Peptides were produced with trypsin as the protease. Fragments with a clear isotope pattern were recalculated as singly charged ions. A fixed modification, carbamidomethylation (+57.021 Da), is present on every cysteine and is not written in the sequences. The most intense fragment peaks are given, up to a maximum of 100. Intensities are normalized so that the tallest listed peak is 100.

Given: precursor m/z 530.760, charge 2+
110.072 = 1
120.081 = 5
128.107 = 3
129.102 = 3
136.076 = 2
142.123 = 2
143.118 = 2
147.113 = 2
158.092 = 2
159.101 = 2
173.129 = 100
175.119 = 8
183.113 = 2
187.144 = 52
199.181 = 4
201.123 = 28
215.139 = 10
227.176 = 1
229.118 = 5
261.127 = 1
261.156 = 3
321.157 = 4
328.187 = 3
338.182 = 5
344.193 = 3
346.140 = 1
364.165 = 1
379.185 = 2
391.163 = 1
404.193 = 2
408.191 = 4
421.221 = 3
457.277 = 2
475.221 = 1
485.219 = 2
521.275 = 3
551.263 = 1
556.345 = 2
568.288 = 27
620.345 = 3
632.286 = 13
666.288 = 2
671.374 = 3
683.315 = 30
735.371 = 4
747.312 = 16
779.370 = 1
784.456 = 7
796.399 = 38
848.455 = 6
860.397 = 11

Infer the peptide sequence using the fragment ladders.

The precursor has m/z 530.760 and charge 2+, which gives a neutral mass of 1059.505 Da.

y ladder, starting at 19.018 for water plus a proton, read from the C-terminus:
y1 175.119: +156.101 = R
y2 338.182: +163.063 = Y
y3 485.219: +147.037 = M(+15.99)
y4 632.286: +147.067 = F
y5 747.312: +115.026 = D
y6 860.397: +113.085 = L/I
Gap between the last y ion and the whole peptide (MH+): 200.12 = possibly L/I + S, or T + V (order not shown)

Together the steps give [gap 200.12]LDFM[+15.9949]YR, with each open stretch written as its mass. Leu and Ile weigh the same, so both are written L.

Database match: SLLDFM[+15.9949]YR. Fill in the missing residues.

200.12 Da is SL, whose residues add up to 200.116.
Peptide mass: 1059.506 Da (calculated).

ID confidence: 99%
Fragment assignments:
120.08,Imm-F
136.08,Imm-Y
158.09,y1-NH3
173.13,a2
175.12,y1
183.11,b2-H2O
199.18,internal LL-CO
201.12,b2
227.18,internal LL
229.12,internal LD
321.16,y2-NH3
338.18,y2
421.22,y3-CH4SO
485.22,y3
568.29,y4-CH4SO
632.29,y4
683.32,y5-CH4SO
747.31,y5
796.40,y6-CH4SO
860.40,y6